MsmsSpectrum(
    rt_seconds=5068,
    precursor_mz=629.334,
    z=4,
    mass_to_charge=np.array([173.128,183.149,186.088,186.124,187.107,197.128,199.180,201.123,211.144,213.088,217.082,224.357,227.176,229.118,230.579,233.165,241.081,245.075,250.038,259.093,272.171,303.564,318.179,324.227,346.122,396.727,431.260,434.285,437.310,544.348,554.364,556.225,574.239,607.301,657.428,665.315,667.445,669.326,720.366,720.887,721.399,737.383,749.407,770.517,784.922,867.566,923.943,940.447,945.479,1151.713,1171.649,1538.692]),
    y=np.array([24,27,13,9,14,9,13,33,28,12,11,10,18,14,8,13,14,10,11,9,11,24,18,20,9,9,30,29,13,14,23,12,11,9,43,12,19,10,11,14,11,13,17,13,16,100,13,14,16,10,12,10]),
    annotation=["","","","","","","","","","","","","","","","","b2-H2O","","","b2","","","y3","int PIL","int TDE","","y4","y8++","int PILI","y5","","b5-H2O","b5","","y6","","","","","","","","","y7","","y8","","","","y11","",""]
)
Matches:
1. EELDSLMTDETVANVPILILGNK, probable
Mods: none | Elemental formula: C109H184N26O39S | Monoisotopic mass: 2513.2935 Da | Intensity explained: 39% | Backbone bonds with an ion: 9 of 22 | Source protein: Small COPII coat GTPase SAR1B (SAR1B, Q3T0T7) | Position in protein: 113-135 | Species: Bos taurus | Measured neutral mass: 2513.307 Da

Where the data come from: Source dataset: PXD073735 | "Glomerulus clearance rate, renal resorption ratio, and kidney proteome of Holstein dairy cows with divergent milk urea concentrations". The sample was taken from Bos taurus. Sample conditions: strain: German Holstein; material: kidney cortex and medulla; medium: total mixed ration, 15% crude protein. Proteins were proteolysed with trypsin. The experiment used Q Exactive HF as its mass spectrometer.